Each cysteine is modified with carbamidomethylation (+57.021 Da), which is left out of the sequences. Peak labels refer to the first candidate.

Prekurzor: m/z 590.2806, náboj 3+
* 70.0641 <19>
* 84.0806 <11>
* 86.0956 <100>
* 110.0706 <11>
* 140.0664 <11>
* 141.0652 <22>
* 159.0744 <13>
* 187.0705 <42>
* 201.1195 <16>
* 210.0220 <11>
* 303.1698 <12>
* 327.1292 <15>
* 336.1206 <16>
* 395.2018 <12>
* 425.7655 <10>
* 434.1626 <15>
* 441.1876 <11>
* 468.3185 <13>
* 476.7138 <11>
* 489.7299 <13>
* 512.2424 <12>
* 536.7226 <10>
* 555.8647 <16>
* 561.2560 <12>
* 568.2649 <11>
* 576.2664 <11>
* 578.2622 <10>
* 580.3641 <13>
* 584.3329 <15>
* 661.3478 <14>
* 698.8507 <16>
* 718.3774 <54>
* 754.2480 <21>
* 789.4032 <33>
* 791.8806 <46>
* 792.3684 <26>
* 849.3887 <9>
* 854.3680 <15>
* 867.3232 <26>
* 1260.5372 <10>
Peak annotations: 661.3478 = y(7), 718.3774 = y(8) +G, 789.4032 = y(9) +A, 395.2018 = y(9)++, 698.8507 = y(14)++, 791.8806 = y(16)++ +GE, 849.3887 = y(17)++ +D, 187.0705 = b(2) +AD, 754.2480 = b(7), 867.3232 = b(8) +L, 159.0744 = a(2), 70.0641 = immonium P, 84.0806 = immonium K-NH3, 86.0956 = immonium L/I
ID: ADGETEELLAGGPGTTTK plus a sodium ion in place of a proton (+21.982 Da), site not determined
Confidence: 40%
Observed mass: 1767.820 Da

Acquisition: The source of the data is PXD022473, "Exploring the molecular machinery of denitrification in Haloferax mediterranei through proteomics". Derived from Haloferax mediterranei ATCC 33500. Experimental condition: strain: R-4 (ATCC 33500); material: membrane fraction (detergent micelles); genotype: wild type; treatment: anaerobic with 50 mM nitrate (denitrifying); time: 6 days anaerobic incubation; medium: 20% salt water with 0.5% yeast extract; extract: Triton X-100 solubilised membrane proteins; method: reversed-phase peptide LC, positive ESI QTOF, Auto MS/MS. The sample was digested using trypsin. Fragmentation was done with CID.